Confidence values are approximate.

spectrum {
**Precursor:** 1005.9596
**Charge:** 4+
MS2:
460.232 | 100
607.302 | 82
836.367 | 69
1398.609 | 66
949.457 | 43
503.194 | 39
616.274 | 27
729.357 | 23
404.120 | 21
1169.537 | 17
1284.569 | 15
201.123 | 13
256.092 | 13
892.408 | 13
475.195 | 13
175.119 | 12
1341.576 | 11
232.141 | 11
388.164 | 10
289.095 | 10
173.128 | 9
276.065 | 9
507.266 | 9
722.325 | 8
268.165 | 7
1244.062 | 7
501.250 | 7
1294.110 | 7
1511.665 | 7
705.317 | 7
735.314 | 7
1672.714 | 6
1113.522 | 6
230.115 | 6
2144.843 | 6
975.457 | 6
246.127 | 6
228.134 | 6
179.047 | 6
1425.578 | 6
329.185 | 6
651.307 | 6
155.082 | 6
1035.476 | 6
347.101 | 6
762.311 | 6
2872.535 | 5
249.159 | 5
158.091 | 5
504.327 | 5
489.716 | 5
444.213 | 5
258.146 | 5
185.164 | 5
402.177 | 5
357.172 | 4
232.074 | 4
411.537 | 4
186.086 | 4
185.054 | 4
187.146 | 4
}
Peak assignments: 175.119 y1 +R; 232.141 y2 +G; 460.232 y4 +PM; 607.302 y5 +F; 722.325 y6 +D; 836.367 y7 +N; 949.457 y8 +I; 1169.537 y10 +GY; 1284.569 y11 +N(+0.98); 1341.576 y12 +G; 1398.609 y13 +G; 1511.665 y14 +L; 276.065 b2 +DC(+57.02); 347.101 b3 +A; 404.120 b4 +G; 503.194 b5 +V; 616.274 b6 +I; 729.357 b7 +L; 892.408 b8 +Y; 158.091 y1-17; 975.457 b9-18; 475.195 a5; 228.134 int QV; 230.115 int TQ; 232.074 int C(+57.02)A; 289.095 int QC(+57.02); 388.164 int C(+57.02)AGV; 402.177 int IQC(+57.02)
Sequence: DC(+57.02)AGVILYTAEC(+57.02)ATQVALDGIQC(+57.02)LGGN(+0.98)GYINDFPMGR - high, 99%
PTMs: carbamidomethylation on C2, carbamidomethylation on C12, carbamidomethylation on C23 and deamidation on N27
Precursor error: -1.7 ppm
Share of listed intensity explained: 76%
Backbone bonds with an ion: 19 of 36
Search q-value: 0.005
Organism: Cricetulus griseus
Precursor neutral mass: 4019.809 Da
Residues whose order the peaks leave open: D1-C2, T9-C23, G28-Y29, P34-M35

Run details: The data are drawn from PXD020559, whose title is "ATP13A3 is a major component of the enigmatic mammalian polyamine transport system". Sample origin: Cricetulus griseus. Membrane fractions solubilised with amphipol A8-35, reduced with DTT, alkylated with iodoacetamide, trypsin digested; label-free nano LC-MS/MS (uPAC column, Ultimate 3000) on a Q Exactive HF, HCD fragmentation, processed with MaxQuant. Peptides were produced with trypsin as the protease. Recorded on Q Exactive HF. The software merged each recognised isotope cluster into one peak at charge 1.